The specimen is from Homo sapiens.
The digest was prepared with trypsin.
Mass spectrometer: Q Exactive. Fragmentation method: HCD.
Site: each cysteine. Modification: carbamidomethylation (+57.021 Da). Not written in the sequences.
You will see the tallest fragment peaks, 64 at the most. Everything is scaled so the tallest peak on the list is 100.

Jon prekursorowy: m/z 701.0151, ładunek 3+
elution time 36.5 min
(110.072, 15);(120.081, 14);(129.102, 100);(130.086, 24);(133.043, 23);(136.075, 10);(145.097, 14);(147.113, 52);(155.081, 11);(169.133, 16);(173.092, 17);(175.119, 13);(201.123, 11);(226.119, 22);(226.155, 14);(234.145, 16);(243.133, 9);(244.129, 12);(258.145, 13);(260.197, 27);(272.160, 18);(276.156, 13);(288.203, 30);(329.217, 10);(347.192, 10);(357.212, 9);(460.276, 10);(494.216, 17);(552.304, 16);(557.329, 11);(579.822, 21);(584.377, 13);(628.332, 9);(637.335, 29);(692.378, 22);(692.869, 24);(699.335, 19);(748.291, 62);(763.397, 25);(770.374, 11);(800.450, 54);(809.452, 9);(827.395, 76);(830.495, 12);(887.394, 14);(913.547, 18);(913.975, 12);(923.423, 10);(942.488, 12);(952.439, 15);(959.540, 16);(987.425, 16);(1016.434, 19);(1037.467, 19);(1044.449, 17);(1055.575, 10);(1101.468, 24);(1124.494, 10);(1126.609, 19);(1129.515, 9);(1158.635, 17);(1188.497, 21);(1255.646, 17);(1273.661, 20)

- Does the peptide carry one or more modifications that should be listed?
  Yes: oxidation on M16.

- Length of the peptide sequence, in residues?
  It contains 20 residues.

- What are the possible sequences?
  ATAIKVTDISGGCGAM[Oxidation]YEIK
Chance of being right: 99%

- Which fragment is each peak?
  [(129.102, "y1-18"), (130.086, "y1-17"), (133.043, "imm. C(cam)"), (136.075, "imm. Y"), (145.097, "a2"), (147.113, "y1"), (155.081, "b2-18"), (173.092, "b2"), (226.119, "b3-18"), (244.129, "b3"), (258.145, "ISG internal"), (260.197, "y2"), (329.217, "a4"), (357.212, "b4"), (494.216, "y8^2"), (552.304, "y4"), (584.377, "b6"), (699.335, "y5"), (763.397, "y7-64"), (770.374, "y6"), (800.450, "b8"), (827.395, "y7"), (923.423, "y8-64"), (987.425, "y8"), (1037.467, "y10-64"), (1044.449, "y9"), (1101.468, "y10"), (1188.497, "y11")]